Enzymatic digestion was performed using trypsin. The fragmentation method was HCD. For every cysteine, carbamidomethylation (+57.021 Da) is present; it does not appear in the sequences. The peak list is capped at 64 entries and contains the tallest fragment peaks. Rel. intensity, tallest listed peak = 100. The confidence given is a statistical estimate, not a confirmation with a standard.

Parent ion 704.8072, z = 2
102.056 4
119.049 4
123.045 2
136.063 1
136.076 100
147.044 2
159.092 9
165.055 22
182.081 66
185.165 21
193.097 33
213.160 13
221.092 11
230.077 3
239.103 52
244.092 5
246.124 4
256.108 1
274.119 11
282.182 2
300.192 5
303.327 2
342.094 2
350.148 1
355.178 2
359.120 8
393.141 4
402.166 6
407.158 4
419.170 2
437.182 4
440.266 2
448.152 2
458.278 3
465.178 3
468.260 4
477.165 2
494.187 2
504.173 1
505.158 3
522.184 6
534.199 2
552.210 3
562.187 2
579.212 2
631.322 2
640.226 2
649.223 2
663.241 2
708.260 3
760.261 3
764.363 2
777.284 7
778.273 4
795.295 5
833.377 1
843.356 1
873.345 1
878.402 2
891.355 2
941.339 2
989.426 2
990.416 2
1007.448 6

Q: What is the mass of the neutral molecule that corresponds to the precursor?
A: From (m/z − 1.00728) × 2 we get 1407.600 Da.

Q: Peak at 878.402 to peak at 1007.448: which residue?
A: The step is 129.046; glutamate (E) has residue mass 129.043 and matches it.

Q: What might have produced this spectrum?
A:
#1 LVSWYDNEYGY, 99%

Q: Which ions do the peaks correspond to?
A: 182.081 = y1; 239.103 = y2; 402.166 = y3; 213.160 = b2; 300.192 = b3; 764.363 = b6; 878.402 = b7; 1007.448 = b8; 221.092 = y2-H2O; 282.182 = b3-H2O; 468.260 = b4-H2O; 631.322 = b5-H2O; 990.416 = b8-NH3; 185.165 = a2; 230.077 = int. DN; 244.092 = int. NE; 246.124 = int. SW-CO; 256.108 = int. SW-H2O; 274.119 = int. SW; 350.148 = int. WY; 359.120 = int. DNE; 393.141 = int. YDN; 407.158 = int. NEY; 419.170 = int. SWY-H2O; 437.182 = int. SWY; 465.178 = int. WYD; 522.184 = int. YDNE; 552.210 = int. SWYD; 102.056 = immonium E; 136.076 = immonium Y; 159.092 = immonium W

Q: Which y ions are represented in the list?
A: y1, y2 and y3.

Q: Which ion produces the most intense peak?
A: m/z 136.076, ion immonium Y, the immonium ion of tyrosine.

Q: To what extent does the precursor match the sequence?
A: Compared with the calculated m/z (704.8064), the error amounts to +1.1 ppm.